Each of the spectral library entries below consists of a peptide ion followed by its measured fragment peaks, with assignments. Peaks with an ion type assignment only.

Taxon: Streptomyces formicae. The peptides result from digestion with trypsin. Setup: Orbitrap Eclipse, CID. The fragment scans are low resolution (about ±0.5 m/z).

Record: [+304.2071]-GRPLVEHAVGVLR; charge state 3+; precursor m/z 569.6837
175.06 = 17 [y1] | 440.94 = 56 [y8²⁺] | 444.35 = 20 [y4] | 478.83 = 100 [b6²⁺] | 543.61 = 49 [y5] | 564.05 = 51 [prec-H2O³⁺]
582.90 = 19 [b8²⁺] | 595.34 = 16 [y11²⁺] | 614.50 = 31 [y6] | 660.96 = 61 [b10²⁺] | 710.39 = 71 [b11²⁺ or b4-H2O] | 751.46 = 58 [y7]
752.38 = 31 [y7 isotope] | 766.92 = 89 [b12²⁺] | 880.57 = 20 [y8] | 979.59 = 17 [y9] | 1189.71 = 19 [y11]
Confidence in the match: 0.99